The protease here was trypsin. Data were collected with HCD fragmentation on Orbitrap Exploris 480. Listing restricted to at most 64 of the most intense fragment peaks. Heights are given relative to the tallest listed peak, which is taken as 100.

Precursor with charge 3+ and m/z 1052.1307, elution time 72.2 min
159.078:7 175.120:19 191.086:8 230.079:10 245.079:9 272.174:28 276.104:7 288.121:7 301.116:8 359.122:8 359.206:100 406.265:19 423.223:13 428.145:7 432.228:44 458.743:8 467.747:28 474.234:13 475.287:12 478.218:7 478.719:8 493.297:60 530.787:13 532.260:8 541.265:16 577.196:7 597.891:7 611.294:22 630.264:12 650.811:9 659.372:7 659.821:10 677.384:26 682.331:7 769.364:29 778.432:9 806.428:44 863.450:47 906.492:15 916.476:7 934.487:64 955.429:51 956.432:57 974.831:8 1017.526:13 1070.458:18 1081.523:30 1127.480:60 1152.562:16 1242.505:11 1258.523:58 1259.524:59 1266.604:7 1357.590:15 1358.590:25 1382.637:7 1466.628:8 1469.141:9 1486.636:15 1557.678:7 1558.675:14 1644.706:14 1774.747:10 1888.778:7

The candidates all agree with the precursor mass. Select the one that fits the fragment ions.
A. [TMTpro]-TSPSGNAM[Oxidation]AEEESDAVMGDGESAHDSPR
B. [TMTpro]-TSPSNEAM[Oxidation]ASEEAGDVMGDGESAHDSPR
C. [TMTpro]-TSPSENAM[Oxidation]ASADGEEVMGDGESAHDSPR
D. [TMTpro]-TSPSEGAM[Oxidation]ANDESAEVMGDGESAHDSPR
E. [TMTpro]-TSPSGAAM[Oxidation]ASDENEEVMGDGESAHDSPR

D - [TMTpro]-TSPSEGAM[Oxidation]ANDESAEVMGDGESAHDSPR.

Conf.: confident
Peak labels: {"y3": 359.206, "b7": 934.487, "y11": 1127.480, "b2": 493.297, "y12 isotope": 1259.524, "y12": 1258.523, "y9 isotope": 956.432, "y9": 955.429, "b6": 863.450, "b5": 806.428, "b8": 1081.523, "y7": 769.364, "y2": 272.174, "b4": 677.384, "y5": 611.294, "y1": 175.120, "b1": 406.265, "y10": 1070.458, "b9": 1152.562, "y14": 1486.636, "a7": 906.492, "y13": 1357.590, "y16": 1644.706, "y4": 474.234, "b8-CH4SO": 1017.526, "b2-H2O": 475.287, "int(ND)": 230.079, "int(DE)": 245.079, "a5": 778.432, "int(NDE)": 359.122, "int(AND)": 301.116, "y9++ isotope": 478.719, "y6": 682.331, "b4-H2O": 659.372, "y15": 1557.678, "b10": 1266.604, "int(GAM[Oxidation])": 276.104, "y9++": 478.218, "int(ESA)": 288.121, "b7-H2O": 916.476, "y18": 1888.778, "int(SA)": 159.078}